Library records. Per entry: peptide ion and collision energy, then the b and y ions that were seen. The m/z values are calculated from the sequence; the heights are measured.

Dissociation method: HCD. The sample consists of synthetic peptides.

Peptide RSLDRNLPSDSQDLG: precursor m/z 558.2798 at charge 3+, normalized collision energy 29
(189.123 4) (y2)
(428.243 8) (b7++)
(472.251 2) (b4)
(520.286 4) (b9++)
(577.799 23) (b10++)
(621.315 9) (b11++)
(685.345 11) (b12++)
(742.858 100) (b13++)

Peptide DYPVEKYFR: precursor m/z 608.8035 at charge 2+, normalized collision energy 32
(175.119 4) (y1)
(279.098 5) (b2)
(322.187 2) (y2)
(376.150 3) (b3)
(421.232 4) (y6++)
(469.758 100) (y7++)
(485.251 6) (y3)
(551.290 10) (y8++)
(613.346 11) (y4)
(742.388 26) (y5)
(841.457 13) (y6)
(938.509 32) (y7)

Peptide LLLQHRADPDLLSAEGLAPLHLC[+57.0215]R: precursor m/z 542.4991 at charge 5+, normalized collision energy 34
(175.119 7) (y1)
(227.175 17) (b2)
(293.150 14) (y4++)
(335.150 7) (y2)
(340.259 3) (b3)
(349.692 4) (y5++)
(387.212 1) (b10+++)
(389.210 2) (y10+++)
(398.218 51) (y6++)
(433.737 32) (y7++)
(448.234 14) (y3)
(474.275 20) (b8++)
(490.279 4) (y8++)
(515.291 2) (b14+++)
(518.790 25) (y9++)
(522.801 2) (b9++)
(580.315 100) (b10++)
(583.311 13) (y10++)
(585.293 25) (y4)
(605.377 1) (b5)
(618.830 4) (y11++)
(636.857 58) (b11++)
(662.346 6) (y12++)
(693.399 11) (b12++)
(698.377 10) (y5)
(736.915 6) (b13++)
(761.478 1) (b6)
(772.433 2) (b14++)
(795.429 59) (y6)
(866.466 16) (y7)
(947.542 11) (b8)
(979.551 1) (y8)
(1036.572 3) (y9)
(1159.622 5) (b10)
(1272.706 2) (b11)

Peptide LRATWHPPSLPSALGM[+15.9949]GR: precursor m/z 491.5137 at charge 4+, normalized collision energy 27
(175.119 1) (y1)
(218.602 5) (y4++)
(232.140 5) (y2)
(275.144 24) (y5++)
(310.663 4) (y6++)
(379.176 10) (y3)
(383.211 4) (b6++)
(402.705 8) (y8++)
(436.197 100) (y4)
(472.258 2) (b13+++)
(523.780 15) (b9++)
(549.281 35) (y5)
(580.322 74) (b10++)
(620.318 12) (y6)
(628.357 1) (b5)
(628.849 2) (b11++)
(672.365 30) (b12++)
(707.350 9) (y7)
(707.883 65) (b13++)
(764.425 2) (b14++)
(765.415 31) (b6)
(1159.637 2) (b10)

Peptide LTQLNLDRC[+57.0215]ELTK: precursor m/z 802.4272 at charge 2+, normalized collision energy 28
(147.113 52) (y1)
(215.139 21) (b2)
(248.160 100) (y2)
(343.198 37) (b3)
(361.245 40) (y3)
(456.282 15) (b4)
(490.287 3) (y4)
(557.787 4) (b9++)
(570.325 11) (b5)
(574.790 6) (y9++)
(622.309 41) (b10++)
(631.332 22) (y10++)
(650.318 12) (y5)
(678.851 13) (b11++)
(683.409 7) (b6)
(695.361 69) (y11++)
(729.375 17) (b12++)
(745.885 84) (y12++)
(798.436 13) (b7)
(806.419 61) (y6)
(921.446 30) (y7)
(954.537 9) (b8)
(1034.530 33) (y8)
(1114.567 9) (b9)
(1148.573 77) (y9)
(1243.610 98) (b10)
(1261.657 60) (y10)
(1356.694 86) (b11)
(1389.715 22) (y11)
(1457.742 39) (b12)
(1490.763 2) (y12)

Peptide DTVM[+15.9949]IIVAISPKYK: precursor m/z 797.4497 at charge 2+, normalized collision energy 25
(147.113 21) (y1)
(316.150 9) (b3)
(463.186 68) (b4)
(535.324 34) (y4)
(576.270 61) (b5)
(622.356 54) (y5)
(639.878 48) (y11++)
(689.354 26) (b6)
(735.440 33) (y6)
(788.422 100) (b7)
(806.477 87) (y7)
(859.459 33) (b8)
(905.545 83) (y8)
(972.543 7) (b9)
(1018.630 96) (y9)
(1131.714 37) (y10)
(1278.749 11) (y11)

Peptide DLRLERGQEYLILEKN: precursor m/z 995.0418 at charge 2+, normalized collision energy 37
(229.118 9) (b2)
(261.156 49) (y2)
(385.219 19) (b3)
(390.198 10) (y3)
(503.282 10) (y4)
(549.289 44) (b9++)
(616.366 14) (y5)
(627.346 16) (b5)
(630.820 46) (b10++)
(687.362 77) (b11++)
(729.451 6) (y6)
(743.904 53) (b12++)
(783.447 7) (b6)
(800.446 31) (b13++)
(864.968 46) (b14++)
(929.015 100) (b15++)
(937.528 89) (y15++)

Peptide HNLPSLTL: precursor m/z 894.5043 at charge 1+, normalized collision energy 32
(233.150 4) (y2)
(252.109 100) (b2)
(346.234 3) (y3)
(365.193 93) (b3)
(530.318 42) (y5)
(549.278 12) (b5)
(643.403 21) (y6)
(662.362 11) (b6)
(763.410 8) (b7)

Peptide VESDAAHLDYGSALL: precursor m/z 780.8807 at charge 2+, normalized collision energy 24
(132.102 7) (y1)
(229.118 25) (b2)
(245.186 83) (y2)
(316.150 3) (b3)
(316.223 7) (y3)
(403.255 2) (y4)
(431.177 2) (b4)
(460.277 3) (y5)
(502.214 2) (b5)
(551.246 2) (b10++)
(573.251 2) (b6)
(579.757 8) (b11++)
(623.273 34) (b12++)
(658.791 77) (b13++)
(710.310 8) (b7)
(715.333 31) (b14++)
(823.394 7) (b8)
(938.421 15) (b9)
(988.510 2) (y9)
(1101.485 14) (b10)
(1130.584 2) (y11)
(1158.506 10) (b11)
(1245.538 19) (b12)
(1316.575 100) (b13)
(1332.643 9) (y13)
(1429.659 10) (b14)

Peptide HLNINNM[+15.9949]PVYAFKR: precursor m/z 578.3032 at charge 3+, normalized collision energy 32
(175.119 18) (y1)
(225.645 5) (y3++)
(251.150 23) (b2)
(296.664 6) (b5++)
(303.214 3) (y2)
(342.695 4) (y5++)
(353.685 28) (b6++)
(365.193 12) (b3)
(427.203 32) (b7++)
(440.756 16) (y7++)
(450.282 11) (y3)
(478.277 15) (b4)
(514.273 3) (y8++)
(521.319 22) (y4)
(571.295 1) (y9++)
(592.320 29) (b5)
(684.383 85) (y5)
(706.363 51) (b6)
(741.880 1) (y12++)
(783.451 17) (y6)
(853.398 20) (b7)
(880.504 100) (y7)
(1027.539 1) (y8)

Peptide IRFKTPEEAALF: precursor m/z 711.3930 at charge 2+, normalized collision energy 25
(166.086 5) (y1)
(270.192 3) (b2)
(279.170 13) (y2)
(417.261 1) (b3)
(421.245 1) (y4)
(436.753 2) (b7++)
(501.274 6) (b8++)
(536.793 22) (b9++)
(545.356 5) (b4)
(550.287 4) (y5)
(572.311 98) (b10++)
(628.854 100) (b11++)
(646.404 11) (b5)
(776.383 8) (y7)
(872.499 6) (b7)
(877.430 2) (y8)
(1001.541 8) (b8)
(1072.579 7) (b9)
(1143.616 16) (b10)
(1152.594 1) (y10)
(1256.700 2) (b11)

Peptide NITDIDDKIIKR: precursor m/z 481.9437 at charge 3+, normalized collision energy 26
(175.119 3) (y1)
(228.134 17) (b2)
(303.214 1) (y2)
(329.182 2) (b3)
(329.242 2) (y5++)
(386.756 5) (y6++)
(416.298 2) (y3)
(444.269 6) (y7++)
(500.811 13) (y8++)
(529.382 2) (y4)
(558.325 13) (y9++)
(608.848 100) (y10++)
(657.477 1) (y5)
(665.390 3) (y11++)
(887.531 1) (y7)

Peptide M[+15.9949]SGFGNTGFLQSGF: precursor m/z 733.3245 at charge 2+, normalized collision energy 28
(166.086 100) (y1)
(223.108 52) (y2)
(235.075 22) (b2)
(292.096 6) (b3)
(310.140 59) (y3)
(438.198 34) (y4)
(439.165 8) (b4)
(496.186 6) (b5)
(551.282 20) (y5)
(610.229 13) (b6)
(698.351 11) (y6)
(711.277 10) (b7)
(755.372 4) (y7)
(768.298 13) (b8)
(856.420 4) (y8)
(915.367 41) (b9)
(1028.451 21) (b10)
(1156.509 20) (b11)
(1300.563 3) (b13)

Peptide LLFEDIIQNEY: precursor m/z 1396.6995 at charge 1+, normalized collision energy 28
(227.175 9) (b2)
(311.124 1) (y2)
(374.244 6) (b3)
(425.167 7) (y3)
(503.286 8) (b4)
(553.225 13) (y4)
(618.313 89) (b5)
(666.309 11) (y5)
(731.397 100) (b6)
(779.393 2) (y6)
(844.482 31) (b7)
(972.540 14) (b8)
(1086.583 8) (b9)
(1215.626 18) (b10)